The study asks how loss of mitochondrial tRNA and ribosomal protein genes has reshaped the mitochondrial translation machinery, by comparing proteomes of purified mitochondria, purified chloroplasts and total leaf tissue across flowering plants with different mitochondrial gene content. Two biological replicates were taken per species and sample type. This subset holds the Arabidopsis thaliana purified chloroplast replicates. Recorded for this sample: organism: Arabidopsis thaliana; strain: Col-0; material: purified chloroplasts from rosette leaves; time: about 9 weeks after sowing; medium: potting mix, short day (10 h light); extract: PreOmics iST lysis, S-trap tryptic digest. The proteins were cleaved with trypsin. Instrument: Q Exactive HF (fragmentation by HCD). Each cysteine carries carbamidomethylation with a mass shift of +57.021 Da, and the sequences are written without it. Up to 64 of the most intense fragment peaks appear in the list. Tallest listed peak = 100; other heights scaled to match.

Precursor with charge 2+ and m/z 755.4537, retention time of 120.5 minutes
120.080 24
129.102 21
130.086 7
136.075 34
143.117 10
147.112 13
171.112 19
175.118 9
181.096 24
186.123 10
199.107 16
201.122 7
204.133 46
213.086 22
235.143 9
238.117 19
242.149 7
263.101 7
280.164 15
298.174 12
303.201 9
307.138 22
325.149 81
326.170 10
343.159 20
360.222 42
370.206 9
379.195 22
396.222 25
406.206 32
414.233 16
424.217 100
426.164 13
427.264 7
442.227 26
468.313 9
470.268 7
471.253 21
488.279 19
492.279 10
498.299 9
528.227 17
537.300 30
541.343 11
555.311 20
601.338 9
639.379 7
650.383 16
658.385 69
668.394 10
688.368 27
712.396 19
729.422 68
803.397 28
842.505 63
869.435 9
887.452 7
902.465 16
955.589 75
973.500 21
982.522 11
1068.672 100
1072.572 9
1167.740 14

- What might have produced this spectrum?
  SGPTVILLAGLQGVGK
Chance of being right: 99%

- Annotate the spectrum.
  424.217 is b5-H2O | 1068.672 is y11 | 325.149 is b4-H2O | 955.589 is y10 | 658.385 is y7 | 729.422 is y8 | 842.505 is y9 | 204.133 is y2 | 360.222 is y4 | 537.300 is b6-H2O | 442.227 is b5 | 181.096 is internal PT-H2O | 129.102 is y1-H2O | 471.253 is y5-NH3 | 555.311 is b6 | 343.159 is b4 | 171.112 is internal GL | 488.279 is y5 | 712.396 is y8-NH3 | 199.107 is internal PT | 414.233 is a5 | 650.383 is b7-H2O | 280.164 is internal PTV-H2O | 1167.740 is y12 | 147.112 is y1 | 298.174 is internal PTV | 143.117 is internal GL-CO | 668.394 is b7 | 186.123 is y2-H2O | 303.201 is y3 | 370.206 is internal AGLQ | 242.149 is internal LQ | 130.086 is y1-NH3 | 201.122 is internal TV
Another precursor seems to contribute: FDYILTQQALVAVDSGAAINR, 3+, precursor 755.73. Ions: 175.118 is y1 | 263.101 is b2 | 426.164 is b3 | 601.338 is y6 | 688.368 is y7 | 803.397 is y8 | 902.465 is y9 | 973.500 is y10 | 1072.572 is y11